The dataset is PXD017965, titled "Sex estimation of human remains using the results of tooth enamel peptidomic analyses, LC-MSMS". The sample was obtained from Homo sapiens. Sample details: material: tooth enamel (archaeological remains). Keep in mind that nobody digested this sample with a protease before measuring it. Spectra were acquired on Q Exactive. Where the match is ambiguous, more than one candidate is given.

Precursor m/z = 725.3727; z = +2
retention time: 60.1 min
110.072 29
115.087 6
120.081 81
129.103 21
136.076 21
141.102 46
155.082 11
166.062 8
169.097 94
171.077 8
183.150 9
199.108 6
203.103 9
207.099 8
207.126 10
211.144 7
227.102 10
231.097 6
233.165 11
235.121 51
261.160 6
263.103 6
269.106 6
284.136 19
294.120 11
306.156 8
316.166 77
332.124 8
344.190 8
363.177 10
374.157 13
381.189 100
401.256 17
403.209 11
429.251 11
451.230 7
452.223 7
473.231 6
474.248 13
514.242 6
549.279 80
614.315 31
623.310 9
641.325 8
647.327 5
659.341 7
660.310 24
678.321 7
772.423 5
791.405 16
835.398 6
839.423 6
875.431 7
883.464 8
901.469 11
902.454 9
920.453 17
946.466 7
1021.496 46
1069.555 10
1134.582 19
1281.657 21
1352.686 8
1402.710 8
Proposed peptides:
1) PAFLTELEPAPHAG | 0.99
Calculated monoisotopic mass: 1448.7300 Da; Error: +0.6 ppm; Explained intensity: 78%; Backbone bonds with an ion: 11 of 13; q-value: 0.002; Observed mass: 1448.731 Da
Fragment annotation: 284.136: y3 | 381.189: y4 | 452.223: y5 | 549.279: y6 | 678.321: y7 | 791.405: y8 | 920.453: y9 | 1021.496: y10 | 1134.582: y11 | 1281.657: y12 | 641.325: y12(2+) | 1352.686: y13 | 169.097: b2 | 316.166: b3 | 429.251: b4 | 659.341: b6 | 772.423: b7 | 901.469: b8 | 1069.555: b10 | 363.177: y4-H2O | 660.310: y7-H2O | 883.464: b8-H2O | 141.102: a2 | 401.256: a4 | 199.108: internal-EP-CO | 203.103: internal-TE-CO | 207.126: internal-PH-CO | 227.102: internal-EP | 231.097: internal-TE | 233.165: internal-FL-CO | 235.121: internal-PH | 261.160: internal-FL | 306.156: internal-APH | 403.209: internal-PAPH | 474.248: internal-PAPHA | 110.072: imm(H) | 120.081: imm(F)